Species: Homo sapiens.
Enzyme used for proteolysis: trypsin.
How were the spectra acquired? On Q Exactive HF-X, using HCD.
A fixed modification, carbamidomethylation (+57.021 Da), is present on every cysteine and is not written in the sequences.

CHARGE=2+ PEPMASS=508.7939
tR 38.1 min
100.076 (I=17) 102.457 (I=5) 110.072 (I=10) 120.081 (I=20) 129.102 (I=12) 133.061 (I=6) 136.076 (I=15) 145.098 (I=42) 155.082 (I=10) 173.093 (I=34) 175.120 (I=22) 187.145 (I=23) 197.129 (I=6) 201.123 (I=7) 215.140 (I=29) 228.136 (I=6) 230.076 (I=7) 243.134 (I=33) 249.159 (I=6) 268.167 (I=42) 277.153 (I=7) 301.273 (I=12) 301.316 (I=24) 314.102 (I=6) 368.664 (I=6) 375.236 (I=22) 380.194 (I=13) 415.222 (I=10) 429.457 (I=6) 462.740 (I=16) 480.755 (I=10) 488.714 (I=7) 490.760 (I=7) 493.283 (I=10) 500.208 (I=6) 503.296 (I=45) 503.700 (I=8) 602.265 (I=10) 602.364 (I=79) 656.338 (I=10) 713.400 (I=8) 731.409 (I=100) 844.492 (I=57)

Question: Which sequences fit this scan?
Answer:
  ATLEVQSLR - 0.99

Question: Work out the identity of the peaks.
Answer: 731.41 -> y6 | 602.36 -> y5 | 844.49 -> y7 | 503.30 -> y4 | 145.10 -> a2 | 268.17 -> b3-H2O | 173.09 -> b2 | 243.13 -> internal LE | 215.14 -> internal TL | 187.15 -> internal TL-CO | 175.12 -> y1 | 375.24 -> y3 | 415.22 -> b4 | 155.08 -> b2-H2O | 713.40 -> y6-H2O | 201.12 -> internal SL | 197.13 -> internal TL-H2O | 228.14 -> internal VQ

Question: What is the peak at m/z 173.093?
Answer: m/z 173.093 represents b2, namely the first 2 residues (AT), charge 1+.

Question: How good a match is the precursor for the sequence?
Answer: With a calculated m/z of 508.7904, the error comes to +6.9 ppm.

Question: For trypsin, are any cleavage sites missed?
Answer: It has none.

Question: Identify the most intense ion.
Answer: m/z 731.409 is identified as y6, representing the last 6 residues (EVQSLR), charge 1+.